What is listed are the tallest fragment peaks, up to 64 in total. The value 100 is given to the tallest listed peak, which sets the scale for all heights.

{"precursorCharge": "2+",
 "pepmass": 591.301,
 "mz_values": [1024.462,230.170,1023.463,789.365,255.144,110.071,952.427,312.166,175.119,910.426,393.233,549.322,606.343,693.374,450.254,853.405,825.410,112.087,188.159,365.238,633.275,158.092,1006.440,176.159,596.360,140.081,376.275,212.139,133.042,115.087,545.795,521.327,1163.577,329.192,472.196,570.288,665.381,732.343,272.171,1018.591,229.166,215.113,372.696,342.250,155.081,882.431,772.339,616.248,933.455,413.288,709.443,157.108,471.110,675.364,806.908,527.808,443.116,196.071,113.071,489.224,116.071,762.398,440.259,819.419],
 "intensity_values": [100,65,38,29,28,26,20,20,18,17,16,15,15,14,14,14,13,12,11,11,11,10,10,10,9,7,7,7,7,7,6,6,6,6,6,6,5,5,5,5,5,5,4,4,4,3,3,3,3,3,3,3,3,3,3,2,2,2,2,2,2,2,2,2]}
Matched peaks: Imm-R-17 at 112.087; Imm-C(cam) at 133.042; y1-18 at 157.108; y1-17 at 158.092; y1 at 175.119; tag ion at 230.170; y2-17 at 255.144; y2 at 272.171; y3-17 at 312.166; y3 at 329.192; a1 at 365.238; b1 at 393.233; b2 at 450.254; y4-17 at 472.196; y4 at 489.224; a3 at 521.327; b3 at 549.322; b4 at 606.343; y6-17 at 616.248; y6 at 633.275; a5 at 665.381; b5-18 at 675.364; b5 at 693.374; y7 at 732.343; y8-17 at 772.339; y8 at 789.365; a6 at 825.410; b6 at 853.405; a7 at 882.431; b7 at 910.426
Peptide candidates:
1) [+229.1629]-YGVGSC[+57.0215]GPR, probability 99%
Molecular formula: C47[13C]4H81N14[15N]O15S
Cleavages seen: 8 of 8
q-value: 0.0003
Source protein: Serine palmitoyltransferase 1 (NEMVEDRAFT_v1g120739, A7SJP9)
Species: Nematostella vectensis
Neutral mass: 1180.587 Da

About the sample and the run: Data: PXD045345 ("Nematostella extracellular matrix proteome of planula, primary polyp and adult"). The sample is from Nematostella vectensis. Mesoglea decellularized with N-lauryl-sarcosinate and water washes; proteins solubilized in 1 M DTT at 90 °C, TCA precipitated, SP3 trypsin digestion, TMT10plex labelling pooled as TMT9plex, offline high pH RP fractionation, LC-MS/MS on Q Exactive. The proteins had been digested by trypsin. What were the spectra measured on? Q Exactive.